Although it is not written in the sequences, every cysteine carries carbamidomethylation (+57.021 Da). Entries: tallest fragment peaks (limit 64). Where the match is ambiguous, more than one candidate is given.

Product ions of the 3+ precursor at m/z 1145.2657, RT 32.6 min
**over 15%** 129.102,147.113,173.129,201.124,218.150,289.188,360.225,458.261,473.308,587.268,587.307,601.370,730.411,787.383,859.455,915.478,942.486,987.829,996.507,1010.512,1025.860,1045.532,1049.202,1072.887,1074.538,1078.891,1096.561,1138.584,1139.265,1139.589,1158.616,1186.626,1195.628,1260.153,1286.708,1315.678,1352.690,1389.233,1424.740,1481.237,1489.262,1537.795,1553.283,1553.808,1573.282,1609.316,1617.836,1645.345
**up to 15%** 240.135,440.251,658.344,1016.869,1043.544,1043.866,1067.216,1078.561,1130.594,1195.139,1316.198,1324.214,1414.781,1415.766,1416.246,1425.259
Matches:
1) TVKEEAEKPEREAKEQHQKLWEEQLAAAK (secure, 99%)
PTMs: none; Formula: C149H241N43O50; Theoretical neutral mass: 3432.7637 Da; Matched intensity: 67%; Source protein: Glucosidase 2 subunit beta (PRKCSH, P14314); Organism: Homo sapiens
Ions assigned:
- y1 +K, 147.113
- y2 +A, 218.150
- y3 +A, 289.188
- y4 +A, 360.225
- y5 +L, 473.308
- y6 +Q, 601.370
- y7 +E, 730.411
- y8 +E, 859.455
- y9 +W, 1045.532
- y10 +L, 1158.616
- y11 +K, 1286.708
- y12 +Q, 1414.781
- y21++, 1260.153
- y22++ +K, 1324.214
- y26++, 1553.283
- y27+++ +K, 1078.561
- b2 +TV, 201.124
- b4 +KE, 458.261
- b5 +E, 587.307
- b6 +A, 658.344
- b7 +E, 787.383
- b8 +K, 915.478
- b17++, 1010.512
- b18++ +Q, 1074.538
- b19++ +K, 1138.584
- b20++ +L, 1195.139
- b22++ +WE, 1352.690
- b24++ +EQ, 1481.237
- b25++ +L, 1537.795
- y1-H2O, 129.102
- y22-NH3++, 1315.678
- b4-H2O, 440.251
- b20-NH3++, 1186.626
- a2, 173.129
- precursor-H2O+++, 1139.265
- precursor-NH3+++, 1139.589
- y27+++ isotope, 1078.891

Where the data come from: This one is from Homo sapiens. Peptides were produced with trypsin as the protease. Peptide fragmentation: HCD.